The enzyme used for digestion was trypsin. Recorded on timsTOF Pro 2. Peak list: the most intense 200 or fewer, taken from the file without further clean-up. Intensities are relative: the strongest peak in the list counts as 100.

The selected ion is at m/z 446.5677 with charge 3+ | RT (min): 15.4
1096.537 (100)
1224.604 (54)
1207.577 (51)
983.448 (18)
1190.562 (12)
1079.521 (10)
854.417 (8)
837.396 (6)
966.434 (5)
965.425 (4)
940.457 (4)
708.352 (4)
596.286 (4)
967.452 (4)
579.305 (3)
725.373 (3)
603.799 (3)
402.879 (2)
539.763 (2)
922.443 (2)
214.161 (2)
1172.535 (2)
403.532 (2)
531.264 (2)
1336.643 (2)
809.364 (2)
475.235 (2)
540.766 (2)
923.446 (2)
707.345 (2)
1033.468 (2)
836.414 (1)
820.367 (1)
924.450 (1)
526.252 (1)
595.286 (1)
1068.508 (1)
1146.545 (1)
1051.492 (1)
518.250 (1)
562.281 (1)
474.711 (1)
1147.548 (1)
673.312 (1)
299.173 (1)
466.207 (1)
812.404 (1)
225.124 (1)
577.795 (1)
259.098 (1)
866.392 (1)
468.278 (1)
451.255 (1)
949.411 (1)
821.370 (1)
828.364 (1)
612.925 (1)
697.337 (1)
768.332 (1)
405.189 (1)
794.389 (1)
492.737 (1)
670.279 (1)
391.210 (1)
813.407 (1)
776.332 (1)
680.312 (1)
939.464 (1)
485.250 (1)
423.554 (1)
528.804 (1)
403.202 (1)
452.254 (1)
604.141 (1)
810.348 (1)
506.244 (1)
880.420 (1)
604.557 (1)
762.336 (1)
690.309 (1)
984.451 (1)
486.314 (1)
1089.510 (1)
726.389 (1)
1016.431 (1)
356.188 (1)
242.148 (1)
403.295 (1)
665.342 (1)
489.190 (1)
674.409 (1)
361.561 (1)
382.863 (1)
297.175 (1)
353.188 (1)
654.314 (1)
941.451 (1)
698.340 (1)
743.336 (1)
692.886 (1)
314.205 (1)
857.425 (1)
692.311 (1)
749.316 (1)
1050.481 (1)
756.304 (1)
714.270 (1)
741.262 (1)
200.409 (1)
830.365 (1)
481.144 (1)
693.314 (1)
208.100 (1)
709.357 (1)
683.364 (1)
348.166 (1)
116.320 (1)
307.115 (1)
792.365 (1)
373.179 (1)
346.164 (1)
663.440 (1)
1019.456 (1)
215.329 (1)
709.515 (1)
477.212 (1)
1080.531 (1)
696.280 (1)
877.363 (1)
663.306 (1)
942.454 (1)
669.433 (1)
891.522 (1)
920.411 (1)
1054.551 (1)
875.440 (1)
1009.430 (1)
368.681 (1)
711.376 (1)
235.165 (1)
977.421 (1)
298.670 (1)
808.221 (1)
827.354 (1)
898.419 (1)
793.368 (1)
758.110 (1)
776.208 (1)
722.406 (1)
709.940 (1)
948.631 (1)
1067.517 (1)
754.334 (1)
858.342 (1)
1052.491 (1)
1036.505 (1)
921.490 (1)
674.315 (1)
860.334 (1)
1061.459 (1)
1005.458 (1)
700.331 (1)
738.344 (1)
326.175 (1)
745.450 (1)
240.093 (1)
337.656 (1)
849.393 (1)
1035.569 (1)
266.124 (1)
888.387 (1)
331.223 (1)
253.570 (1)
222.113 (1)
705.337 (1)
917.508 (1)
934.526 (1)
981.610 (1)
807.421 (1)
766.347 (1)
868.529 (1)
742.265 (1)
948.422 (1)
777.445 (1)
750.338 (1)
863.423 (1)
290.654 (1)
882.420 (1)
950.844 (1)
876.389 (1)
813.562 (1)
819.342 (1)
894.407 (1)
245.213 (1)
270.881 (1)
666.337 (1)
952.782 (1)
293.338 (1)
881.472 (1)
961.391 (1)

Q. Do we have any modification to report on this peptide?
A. None.

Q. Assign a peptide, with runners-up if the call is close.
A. LQLEEEQHRR
Confidence: confident, 99%
Close rivals: n/a

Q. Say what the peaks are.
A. 225.12 = b2-17 | 242.15 = b2 | 266.12 = int(QH) | 298.67 = y4^2+ | 331.22 = y2 | 451.26 = y3-17 | 468.28 = y3 | 539.76 = y8-18^2+ | 579.31 = y4-17 | 596.29 = b5-17 | 603.80 = y9-18^2+ | 708.35 = y5-17 | 709.36 = y5-17 M+1 | 725.37 = y5 | 836.41 = y6-18 | 837.40 = y6-17 | 854.42 = y6 | 966.43 = y7-17 | 983.45 = y7 | 984.45 = y7 M+1 | 1079.52 = y8-17 | 1080.53 = y8-17 M+1 | 1096.54 = y8 | 1146.55 = b9-17 | 1147.55 = b9-17 M+1 | 1207.58 = y9-17 | 1224.60 = y9

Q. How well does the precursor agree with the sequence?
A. Theoretical m/z 446.5689; mass error -2.6 ppm.

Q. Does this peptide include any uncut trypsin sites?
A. 1: after R9.